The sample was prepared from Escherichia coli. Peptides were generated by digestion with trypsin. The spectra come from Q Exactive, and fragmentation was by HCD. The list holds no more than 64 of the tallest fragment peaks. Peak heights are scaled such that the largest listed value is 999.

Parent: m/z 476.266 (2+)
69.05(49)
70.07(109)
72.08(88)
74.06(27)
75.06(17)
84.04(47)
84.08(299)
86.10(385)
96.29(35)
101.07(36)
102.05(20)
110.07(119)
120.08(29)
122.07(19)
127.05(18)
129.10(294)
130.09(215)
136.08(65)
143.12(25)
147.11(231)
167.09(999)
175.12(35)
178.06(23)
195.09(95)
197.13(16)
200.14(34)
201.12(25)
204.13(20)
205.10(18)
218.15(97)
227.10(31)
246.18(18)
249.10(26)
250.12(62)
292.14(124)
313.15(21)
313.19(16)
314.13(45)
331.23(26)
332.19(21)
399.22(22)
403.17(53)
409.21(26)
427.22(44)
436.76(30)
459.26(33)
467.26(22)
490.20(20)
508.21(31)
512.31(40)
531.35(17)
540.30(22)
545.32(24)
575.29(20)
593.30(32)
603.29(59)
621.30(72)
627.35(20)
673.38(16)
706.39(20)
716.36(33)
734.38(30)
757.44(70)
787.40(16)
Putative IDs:
* [+57.0215]-HPESLLAK 65%
* H[+57.0215]PESLLAK 25%
Protein match: Isoaspartyl dipeptidase (iadA, P39377); Organism: Escherichia coli; Measured neutral mass: 950.517 Da
Fragment annotation, assuming the first: y(1) (147.11), y(2) (218.15), y(3) (331.23), y(5) (531.35), y(7) (757.44), b(1) (195.09), b(2) (292.14), b(4) (508.21), b(5) (621.30), b(6) (734.38), y(1)-H2O (129.10), y(1)-NH3 (130.09), y(2)-H2O (200.14), y(2)-NH3 (201.12), b(3)-H2O (403.17), b(4)-H2O (490.20), b(5)-H2O (603.29), b(6)-H2O (716.36), b(7)-H2O (787.40), a(1) (167.09), a(5) (593.30), a(6) (706.39), parent-H2O^2 (467.26), internal-PE (227.10), internal-PES (314.13), internal-PESL (427.22), internal-PESLL (540.30), imm P (70.07), imm E-H2O (84.04), imm K-NH3 (84.08), imm L/I (86.10), imm E (102.05), imm H (110.07)